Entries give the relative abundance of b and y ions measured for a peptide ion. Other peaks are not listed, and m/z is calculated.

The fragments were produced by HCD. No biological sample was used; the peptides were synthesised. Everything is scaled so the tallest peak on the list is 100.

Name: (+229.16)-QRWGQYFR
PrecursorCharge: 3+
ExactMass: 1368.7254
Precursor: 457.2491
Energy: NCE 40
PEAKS
120.08|91 = imm. F;
175.12|100 = y1+;
257.67|10 = b2++;
322.19|15 = y2+;
358.23|19 = b1+;
379.22|10 = b4++;
443.25|29 = b5++;
485.25|18 = y3+;
524.78|6 = b6++;
613.31|11 = y4+;
670.33|39 = y5+;
757.43|4 = b4+;
856.41|19 = y6+;
885.49|6 = b5+

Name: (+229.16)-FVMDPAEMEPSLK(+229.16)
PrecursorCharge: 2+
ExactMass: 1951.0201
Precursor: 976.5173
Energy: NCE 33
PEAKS
376.28|29 = y1+;
377.24|33 = b1+;
476.31|29 = b2+;
489.36|8 = y2+;
576.39|2 = y3+;
607.35|14 = b3+;
673.44|59 = y4+;
722.37|100 = b4+;
802.49|6 = y5+;
819.43|1 = b5+;
890.46|3 = b6+;
933.53|7 = y6+;
1019.51|7 = b7+;
1062.57|3 = y7+;
1133.61|2 = y8+;
1150.55|3 = b8+;
1230.66|30 = y9+;
1279.59|6 = b9+;
1345.69|3 = y10+;
1476.73|2 = y11+;
1575.80|1 = y12+;
1576.76|2 = b12+

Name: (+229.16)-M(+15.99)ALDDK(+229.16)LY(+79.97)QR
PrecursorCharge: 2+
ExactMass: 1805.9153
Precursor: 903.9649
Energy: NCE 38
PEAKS
175.12|75 = y1+;
303.18|20 = y2+;
377.21|30 = b1+;
448.24|13 = b2+;
508.78|54 = y5++;
546.21|24 = y3+;
561.33|6 = b3+;
566.29|45 = y6++;
574.82|4 = b6++;
623.81|8 = y7++;
659.29|23 = y4+;
676.35|21 = b4+;
680.35|7 = y8++;
715.87|28 = y9++;
791.38|21 = b5+;
1016.55|100 = y5+;
1131.58|61 = y6+;
1148.64|7 = b6+;
1246.60|13 = y7+;
1359.69|12 = y8+;
1430.72|21 = y9+

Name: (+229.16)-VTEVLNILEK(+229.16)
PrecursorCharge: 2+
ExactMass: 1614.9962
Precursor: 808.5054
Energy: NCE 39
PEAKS
329.24|85 = b1+;
376.28|91 = y1+;
430.29|30 = b2+;
505.32|51 = y2+;
559.33|100 = b3+;
618.40|59 = y3+;
658.40|76 = b4+;
731.49|25 = y4+;
771.48|50 = b5+;
845.53|40 = y5+;
885.52|63 = b6+;
958.61|34 = y6+;
998.61|31 = b7+;
1057.68|15 = y7+;
1111.69|14 = b8+;
1186.72|9 = y8+;
1240.73|12 = b9+;
1287.77|24 = y9+

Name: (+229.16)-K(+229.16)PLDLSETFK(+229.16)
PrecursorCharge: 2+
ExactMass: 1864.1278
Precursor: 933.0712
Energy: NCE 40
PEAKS
376.28|40 = y1+;
523.34|23 = y2+;
556.86|2 = b6++;
587.43|100 = b1+;
621.38|4 = b7++;
624.39|27 = y3+;
671.90|2 = b8++;
684.48|2 = b2+;
753.43|8 = y4+;
797.56|7 = b3+;
840.47|17 = y5+;
912.59|51 = b4+;
953.55|31 = y6+;
1025.68|5 = b5+;
1068.58|9 = y7+;
1112.71|4 = b6+;
1181.66|4 = y8+;
1241.75|8 = b7+;
1278.71|53 = y9+;
1342.80|3 = b8+;
1489.87|2 = b9+

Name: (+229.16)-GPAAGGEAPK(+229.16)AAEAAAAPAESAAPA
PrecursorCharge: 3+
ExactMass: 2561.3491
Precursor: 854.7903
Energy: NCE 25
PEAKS
187.11|81 = y2+;
258.14|8 = y3+;
647.88|1 = b10++;
683.40|1 = b11++;
713.35|3 = y8+;
718.92|1 = b12++;
769.40|2 = b7+;
783.44|4 = b13++;
784.38|1 = y9+;
818.96|5 = b14++;
840.44|2 = b8+;
854.48|15 = b15++;
889.99|26 = b16++;
925.51|100 = b17++;
1009.56|5 = b19++;
1074.08|5 = b20++;
1117.59|3 = b21++;
1153.11|12 = b22++;
1188.63|65 = b23++

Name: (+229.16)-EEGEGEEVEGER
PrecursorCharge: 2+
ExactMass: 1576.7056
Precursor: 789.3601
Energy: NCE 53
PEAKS
175.12|100 = y1+;
304.16|6 = y2+;
359.21|44 = b1+;
361.18|42 = y3+;
488.26|34 = b2+;
490.23|5 = y4+;
545.28|22 = b3+;
589.29|10 = y5+;
674.32|29 = b4+;
718.34|3 = y6+;
731.34|30 = b5+;
860.38|26 = b6+;
904.40|3 = y8+;
989.43|7 = b7+;
1090.46|2 = y10+

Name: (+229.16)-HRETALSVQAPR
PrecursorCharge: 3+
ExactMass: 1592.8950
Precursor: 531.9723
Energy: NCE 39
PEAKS
175.12|50 = y1+;
262.17|14 = b2++;
272.17|21 = y2+;
326.69|14 = b3++;
343.21|21 = y3+;
377.21|14 = b4++;
412.73|21 = b5++;
469.27|21 = b6++;
471.27|57 = y4+;
512.79|57 = b7++;
562.32|50 = b8++;
570.34|36 = y5+;
626.35|100 = b9++;
657.37|79 = y6+;
661.87|29 = b10++;
710.40|14 = b11++;
770.45|29 = y7+;
841.49|21 = y8+;
942.54|14 = y9+;
1071.58|7 = y10+

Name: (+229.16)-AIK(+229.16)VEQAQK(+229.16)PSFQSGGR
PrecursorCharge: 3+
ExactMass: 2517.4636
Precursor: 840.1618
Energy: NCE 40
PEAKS
175.12|45 = y1+;
232.14|3 = y2+;
289.16|9 = y3+;
301.21|43 = b1+;
376.19|12 = y4+;
414.29|19 = b2+;
435.81|6 = b4++;
500.33|15 = b5++;
504.25|8 = y5+;
564.36|20 = b6++;
596.84|11 = y9++;
599.88|9 = b7++;
651.32|8 = y6+;
660.86|9 = y10++;
663.91|6 = b8++;
696.38|5 = y11++;
738.35|8 = y7+;
760.41|13 = y12++;
771.55|23 = b3+;
824.93|5 = y13++;
835.41|100 = y8+;
842.54|19 = b9++;
870.62|12 = b4+;
999.66|14 = b5+;
1053.10|8 = y15++;
1172.68|24 = b16++;
1192.66|16 = y9+;
1198.76|11 = b7+;
1320.72|9 = y10+;
1326.81|13 = b8+;
1391.76|13 = y11+;
1519.82|9 = y12+;
1648.86|4 = y13+;
1747.93|5 = y14+

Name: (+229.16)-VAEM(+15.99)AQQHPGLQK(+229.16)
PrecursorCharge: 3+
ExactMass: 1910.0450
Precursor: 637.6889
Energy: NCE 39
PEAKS
329.24|11 = b1+;
376.28|23 = y1+;
386.25|36 = y5++;
400.28|8 = b2+;
454.78|5 = y6++;
504.33|23 = y2+;
529.32|18 = b3+;
570.79|2 = b8++;
617.42|9 = y3+;
674.44|29 = y4+;
676.35|10 = b4+;
747.39|10 = b5+;
771.49|100 = y5+;
875.45|11 = b6+;
908.55|3 = y6+;
1003.51|11 = b7+